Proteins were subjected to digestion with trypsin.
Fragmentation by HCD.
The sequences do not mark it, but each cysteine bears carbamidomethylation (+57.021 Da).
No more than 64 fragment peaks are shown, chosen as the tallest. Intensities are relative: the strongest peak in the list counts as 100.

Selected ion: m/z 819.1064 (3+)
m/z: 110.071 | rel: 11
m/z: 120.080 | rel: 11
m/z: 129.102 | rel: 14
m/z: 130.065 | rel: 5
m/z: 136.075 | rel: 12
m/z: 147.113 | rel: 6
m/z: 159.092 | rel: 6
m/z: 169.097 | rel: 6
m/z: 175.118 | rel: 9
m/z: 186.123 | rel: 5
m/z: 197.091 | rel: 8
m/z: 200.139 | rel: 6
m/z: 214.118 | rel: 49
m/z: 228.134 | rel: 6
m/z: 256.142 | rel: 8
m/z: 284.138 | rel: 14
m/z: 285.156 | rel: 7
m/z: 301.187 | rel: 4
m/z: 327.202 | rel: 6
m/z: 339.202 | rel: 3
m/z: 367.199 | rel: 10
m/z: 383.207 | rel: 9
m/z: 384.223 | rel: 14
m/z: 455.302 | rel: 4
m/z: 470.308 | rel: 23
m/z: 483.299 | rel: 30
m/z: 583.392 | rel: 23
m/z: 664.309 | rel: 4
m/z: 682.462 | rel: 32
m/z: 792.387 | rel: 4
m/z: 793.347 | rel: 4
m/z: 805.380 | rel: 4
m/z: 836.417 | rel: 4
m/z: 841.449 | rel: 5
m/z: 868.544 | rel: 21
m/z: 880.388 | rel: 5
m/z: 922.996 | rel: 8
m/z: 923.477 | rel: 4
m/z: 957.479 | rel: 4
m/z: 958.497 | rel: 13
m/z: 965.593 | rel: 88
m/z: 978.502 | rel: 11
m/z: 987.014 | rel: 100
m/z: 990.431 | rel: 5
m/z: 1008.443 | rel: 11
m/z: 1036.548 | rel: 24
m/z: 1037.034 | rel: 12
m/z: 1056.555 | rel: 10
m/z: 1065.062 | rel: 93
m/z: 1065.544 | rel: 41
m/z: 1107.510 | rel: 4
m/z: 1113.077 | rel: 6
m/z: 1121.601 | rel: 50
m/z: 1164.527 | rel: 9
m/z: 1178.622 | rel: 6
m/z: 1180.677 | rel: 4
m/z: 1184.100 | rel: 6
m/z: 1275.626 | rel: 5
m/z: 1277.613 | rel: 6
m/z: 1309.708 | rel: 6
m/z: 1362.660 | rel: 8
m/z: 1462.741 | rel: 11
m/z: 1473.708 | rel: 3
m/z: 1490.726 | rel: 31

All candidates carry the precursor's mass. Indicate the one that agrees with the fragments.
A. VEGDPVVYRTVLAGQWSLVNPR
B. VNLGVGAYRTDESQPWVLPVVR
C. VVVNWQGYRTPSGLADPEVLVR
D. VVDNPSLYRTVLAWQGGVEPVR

Answer B: VNLGVGAYRTDESQPWVLPVVR. The b and y ions that match come to 3 for A, 23 for B, 2 for C and 5 for D.

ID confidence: very high
Matched peaks: 987.014 -> y17^2, 1065.062 -> y19^2, 965.593 -> y8, 1121.601 -> y20^2, 214.118 -> b2, 682.462 -> y6, 1490.726 -> b14, 483.299 -> b5, 1036.548 -> y18^2, 583.392 -> y5, 470.308 -> y4, 868.544 -> y7, 284.138 -> int(PW), 384.223 -> b4, 958.497 -> y16^2, 136.075 -> immonium Y, 978.502 -> y17-NH3^2, 1056.555 -> y19-NH3^2, 367.199 -> b4-NH3, 175.118 -> y1, 383.207 -> int(PWV), 256.142 -> int(PW-CO), 1362.660 -> b13, 922.996 -> y15^2, 197.091 -> b2-NH3, 285.156 -> int(NLG), 1178.622 -> y21^2, 200.139 -> int(NL-CO), 1113.077 -> y20-NH3^2, 1309.708 -> y11, 228.134 -> int(NL), 159.092 -> immonium W, 327.202 -> b3, 1275.626 -> b12, 186.123 -> a2, 841.449 -> y14^2, 1180.677 -> y10, 1473.708 -> b14-NH3